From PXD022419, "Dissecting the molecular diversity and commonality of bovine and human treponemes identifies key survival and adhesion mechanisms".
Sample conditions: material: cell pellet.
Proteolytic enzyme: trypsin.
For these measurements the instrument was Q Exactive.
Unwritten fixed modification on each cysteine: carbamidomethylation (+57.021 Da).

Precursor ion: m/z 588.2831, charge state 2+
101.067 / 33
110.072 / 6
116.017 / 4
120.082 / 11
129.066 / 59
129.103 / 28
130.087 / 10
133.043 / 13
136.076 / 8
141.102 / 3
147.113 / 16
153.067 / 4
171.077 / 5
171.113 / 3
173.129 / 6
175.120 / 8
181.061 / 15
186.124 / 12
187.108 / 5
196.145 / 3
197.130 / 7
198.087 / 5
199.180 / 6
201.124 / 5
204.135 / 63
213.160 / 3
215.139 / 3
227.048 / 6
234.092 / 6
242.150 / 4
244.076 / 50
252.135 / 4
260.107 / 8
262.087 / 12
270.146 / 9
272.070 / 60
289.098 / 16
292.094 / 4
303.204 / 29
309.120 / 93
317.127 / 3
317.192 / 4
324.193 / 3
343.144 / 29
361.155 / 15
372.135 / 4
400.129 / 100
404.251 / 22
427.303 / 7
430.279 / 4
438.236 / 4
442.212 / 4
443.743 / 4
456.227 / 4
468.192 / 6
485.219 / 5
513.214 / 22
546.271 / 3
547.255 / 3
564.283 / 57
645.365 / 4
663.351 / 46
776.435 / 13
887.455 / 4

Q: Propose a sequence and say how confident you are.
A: [-17.0265]-QCQLVCTVGK
Estimated confidence: confident, 99%

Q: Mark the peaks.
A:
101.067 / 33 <?>
110.072 / 6 <?>
116.017 / 4 <?>
120.082 / 11 <?>
129.066 / 59 <?>
129.103 / 28 <y1-18>
130.087 / 10 <y1-17>
133.043 / 13 <Imm-C(cam)>
136.076 / 8 <?>
141.102 / 3 <?>
147.113 / 16 <y1>
153.067 / 4 <?>
171.077 / 5 <?>
171.113 / 3 <?>
173.129 / 6 <int TV-28>
175.120 / 8 <?>
181.061 / 15 <?>
186.124 / 12 <y2-18>
187.108 / 5 <y2-17>
196.145 / 3 <?>
197.130 / 7 <?>
198.087 / 5 <?>
199.180 / 6 <?>
201.124 / 5 <int TV>
204.135 / 63 <y2>
213.160 / 3 <int LV>
215.139 / 3 <?>
227.048 / 6 <?>
234.092 / 6 <int CT-28>
242.150 / 4 <int QL>
244.076 / 50 <a2>
252.135 / 4 <?>
260.107 / 8 <int VC>
262.087 / 12 <int CT>
270.146 / 9 <?>
272.070 / 60 <b2>
289.098 / 16 <int CQ>
292.094 / 4 <?>
303.204 / 29 <y3>
309.120 / 93 <?>
317.127 / 3 <?>
317.192 / 4 <?>
324.193 / 3 <?>
343.144 / 29 <int VCT-18>
361.155 / 15 <int VCT>
372.135 / 4 <a3>
400.129 / 100 <b3>
404.251 / 22 <y4>
427.303 / 7 <?>
430.279 / 4 <?>
438.236 / 4 <?>
442.212 / 4 <?>
443.743 / 4 <y8-18(2+)>
456.227 / 4 <?>
468.192 / 6 <?>
485.219 / 5 <a4>
513.214 / 22 <b4>
546.271 / 3 <y5-18>
547.255 / 3 <y5-17>
564.283 / 57 <y5>
645.365 / 4 <?>
663.351 / 46 <y6>
776.435 / 13 <y7>
887.455 / 4 <?>

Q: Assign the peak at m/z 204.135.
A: m/z 204.135: y2, the last 2 residues (GK), charge 1+.

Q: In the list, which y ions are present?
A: y1, y2, y3, y4, y5, y6 and y7.

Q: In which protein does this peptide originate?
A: NADPH-dependent glutamate synthase (sudA, A0A0B7GTF1, Treponema phagedenis), residues 130 to 139.

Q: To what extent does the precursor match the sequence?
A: +3.6 ppm, based on a calculated m/z of 588.2810.